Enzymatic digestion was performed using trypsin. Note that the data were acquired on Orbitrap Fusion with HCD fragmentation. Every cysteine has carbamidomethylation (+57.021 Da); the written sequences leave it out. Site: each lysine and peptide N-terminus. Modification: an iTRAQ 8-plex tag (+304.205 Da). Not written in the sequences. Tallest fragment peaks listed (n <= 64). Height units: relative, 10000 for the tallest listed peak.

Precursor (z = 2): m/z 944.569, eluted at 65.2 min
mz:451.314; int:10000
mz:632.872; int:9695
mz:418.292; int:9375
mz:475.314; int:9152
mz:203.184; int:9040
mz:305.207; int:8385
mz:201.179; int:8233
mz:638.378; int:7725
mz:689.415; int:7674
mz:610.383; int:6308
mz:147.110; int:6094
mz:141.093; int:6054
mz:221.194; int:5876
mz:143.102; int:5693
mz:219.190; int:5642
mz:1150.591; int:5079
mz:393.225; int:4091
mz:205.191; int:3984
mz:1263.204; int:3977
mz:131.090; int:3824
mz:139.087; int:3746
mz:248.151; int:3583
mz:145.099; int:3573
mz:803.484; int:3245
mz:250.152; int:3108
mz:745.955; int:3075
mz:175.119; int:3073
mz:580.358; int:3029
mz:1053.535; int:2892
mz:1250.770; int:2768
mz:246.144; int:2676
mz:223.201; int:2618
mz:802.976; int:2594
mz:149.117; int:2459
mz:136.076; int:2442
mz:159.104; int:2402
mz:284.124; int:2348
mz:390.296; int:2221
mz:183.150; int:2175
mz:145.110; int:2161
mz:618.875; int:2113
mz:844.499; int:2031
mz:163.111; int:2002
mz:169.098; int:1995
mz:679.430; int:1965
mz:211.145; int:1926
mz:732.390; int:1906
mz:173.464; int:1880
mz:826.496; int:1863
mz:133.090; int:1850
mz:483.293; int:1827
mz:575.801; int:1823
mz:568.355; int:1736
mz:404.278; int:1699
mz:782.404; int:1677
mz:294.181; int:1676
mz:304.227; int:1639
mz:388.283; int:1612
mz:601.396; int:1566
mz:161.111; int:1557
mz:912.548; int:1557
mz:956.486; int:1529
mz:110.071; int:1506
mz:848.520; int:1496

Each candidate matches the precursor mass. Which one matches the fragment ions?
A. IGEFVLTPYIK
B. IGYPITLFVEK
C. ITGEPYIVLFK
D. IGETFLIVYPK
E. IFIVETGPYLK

It's B: IGYPITLFVEK. b and y ions with a match: 3 for A, 9 for B, 2 for C, 3 for D and 2 for E.

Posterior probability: 99%
Matched peaks: 136.076 (immonium Y), 390.296 (a1), 418.292 (b1), 451.314 (y1), 475.314 (b2), 568.355 (y7-H2O²⁺), 580.358 (y2), 610.383 (a3), 638.378 (b3), 679.430 (y3), 826.496 (y4), 848.520 (b5), 1250.770 (y8)